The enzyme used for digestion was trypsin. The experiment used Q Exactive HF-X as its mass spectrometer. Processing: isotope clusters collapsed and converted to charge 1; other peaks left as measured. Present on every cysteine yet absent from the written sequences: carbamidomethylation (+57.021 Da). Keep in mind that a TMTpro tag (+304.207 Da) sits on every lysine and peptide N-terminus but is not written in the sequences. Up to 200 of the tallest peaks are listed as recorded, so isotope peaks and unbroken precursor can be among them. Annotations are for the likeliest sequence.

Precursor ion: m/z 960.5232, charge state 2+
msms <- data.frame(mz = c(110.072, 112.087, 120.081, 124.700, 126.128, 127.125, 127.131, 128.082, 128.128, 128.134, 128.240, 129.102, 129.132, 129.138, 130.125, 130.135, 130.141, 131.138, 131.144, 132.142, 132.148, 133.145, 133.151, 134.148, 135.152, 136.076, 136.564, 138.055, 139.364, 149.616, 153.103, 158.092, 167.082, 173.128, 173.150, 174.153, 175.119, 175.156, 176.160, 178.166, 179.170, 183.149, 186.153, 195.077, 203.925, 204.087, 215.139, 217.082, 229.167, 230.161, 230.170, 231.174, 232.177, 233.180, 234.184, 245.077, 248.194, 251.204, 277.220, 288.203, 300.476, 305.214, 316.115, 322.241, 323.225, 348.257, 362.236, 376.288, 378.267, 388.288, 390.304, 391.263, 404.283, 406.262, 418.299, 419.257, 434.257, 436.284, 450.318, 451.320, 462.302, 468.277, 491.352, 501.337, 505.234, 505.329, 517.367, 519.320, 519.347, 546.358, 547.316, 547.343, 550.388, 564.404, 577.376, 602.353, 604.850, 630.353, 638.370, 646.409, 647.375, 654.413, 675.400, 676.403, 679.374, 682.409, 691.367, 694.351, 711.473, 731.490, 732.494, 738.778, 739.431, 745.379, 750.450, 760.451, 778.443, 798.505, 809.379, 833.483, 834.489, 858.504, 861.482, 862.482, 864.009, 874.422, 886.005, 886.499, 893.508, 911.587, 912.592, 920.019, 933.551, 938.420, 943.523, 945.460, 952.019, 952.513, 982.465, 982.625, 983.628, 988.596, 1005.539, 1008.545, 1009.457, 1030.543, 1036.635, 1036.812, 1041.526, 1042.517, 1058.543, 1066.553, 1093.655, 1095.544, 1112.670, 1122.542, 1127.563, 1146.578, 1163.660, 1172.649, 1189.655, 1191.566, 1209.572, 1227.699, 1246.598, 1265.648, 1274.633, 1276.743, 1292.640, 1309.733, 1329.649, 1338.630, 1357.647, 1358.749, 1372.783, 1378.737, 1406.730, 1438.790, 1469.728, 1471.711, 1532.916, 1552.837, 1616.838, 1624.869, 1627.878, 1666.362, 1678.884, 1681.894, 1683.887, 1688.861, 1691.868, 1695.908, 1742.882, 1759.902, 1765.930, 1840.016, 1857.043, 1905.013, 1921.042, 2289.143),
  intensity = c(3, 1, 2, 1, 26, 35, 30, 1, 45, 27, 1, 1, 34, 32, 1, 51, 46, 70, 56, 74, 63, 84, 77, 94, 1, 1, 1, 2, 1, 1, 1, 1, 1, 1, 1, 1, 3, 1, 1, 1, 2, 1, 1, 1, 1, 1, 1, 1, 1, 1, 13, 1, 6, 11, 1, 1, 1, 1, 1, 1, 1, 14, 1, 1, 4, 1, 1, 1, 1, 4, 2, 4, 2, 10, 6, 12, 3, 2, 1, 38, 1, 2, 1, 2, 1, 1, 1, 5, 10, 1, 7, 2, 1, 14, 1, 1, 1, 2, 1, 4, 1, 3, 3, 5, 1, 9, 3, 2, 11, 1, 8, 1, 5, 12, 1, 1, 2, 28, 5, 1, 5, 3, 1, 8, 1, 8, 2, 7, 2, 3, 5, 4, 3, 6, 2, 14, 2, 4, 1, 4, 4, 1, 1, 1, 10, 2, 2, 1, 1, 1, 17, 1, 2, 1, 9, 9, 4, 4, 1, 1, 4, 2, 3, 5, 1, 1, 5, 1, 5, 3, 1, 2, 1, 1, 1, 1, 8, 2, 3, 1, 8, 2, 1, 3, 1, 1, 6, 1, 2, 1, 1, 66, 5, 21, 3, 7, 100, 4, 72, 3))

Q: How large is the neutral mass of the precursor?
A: With 1.00728 as the proton mass, (m/z − 1.00728) × 2 = 1919.032 Da.

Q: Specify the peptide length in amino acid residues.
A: It has 11 residues.

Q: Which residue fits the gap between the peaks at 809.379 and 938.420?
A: Observed 129.041, residue mass 129.043, matched to glutamate (E).

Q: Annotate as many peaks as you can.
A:
| m/z | ion |
|---|---|
| 120.081 | F immonium |
| 126.128 | reporter ion |
| 127.125 | reporter ion |
| 127.131 | reporter ion |
| 128.128 | reporter ion |
| 128.134 | reporter ion |
| 129.132 | reporter ion |
| 129.138 | reporter ion |
| 130.135 | reporter ion |
| 130.141 | reporter ion |
| 131.138 | reporter ion |
| 131.144 | reporter ion |
| 132.142 | reporter ion |
| 132.148 | reporter ion |
| 133.145 | reporter ion |
| 133.151 | reporter ion |
| 134.148 | reporter ion |
| 135.152 | reporter ion |
| 305.214 | tag ion |
| 316.115 | DEA internal |
| 391.263 | a(1) |
| 419.257 | b(1) |
| 451.320 | y(1) |
| 519.320 | a(2) |
| 547.316 | b(2) |
| 564.404 | y(2) |
| 604.850 | y(8)-H2O^2 |
| 630.353 | b(3)-CH4SO |
| 694.351 | b(3) |
| 711.473 | y(3) |
| 745.379 | b(4)-CH4SO |
| 798.505 | y(4) |
| 809.379 | b(4) |
| 874.422 | b(5)-CH4SO |
| 911.587 | y(5) |
| 938.420 | b(5) |
| 945.460 | b(6)-CH4SO |
| 982.625 | y(6) |
| 983.628 | y(6) M+1 |
| 1009.457 | b(6) |
| 1058.543 | b(7)-CH4SO |
| 1093.655 | y(7)-H2O |
| 1122.542 | b(7) |
| 1191.566 | b(8)-H2O |
| 1209.572 | b(8) |
| 1292.640 | b(9)-CH4SO |
| 1309.733 | y(9)-CH4SO |
| 1338.630 | b(9)-H2O |
| 1469.728 | b(10) |

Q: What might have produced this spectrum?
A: NQM(+15.99)DEAISFLK
Chance of being right: 99%

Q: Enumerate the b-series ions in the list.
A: b1, b2, b3, b4, b5, b6, b7, b8 and b10.

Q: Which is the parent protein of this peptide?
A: FUN14 domain-containing protein 2 (FUNDC2, A0A9F2R1K6), residues 170 to 180.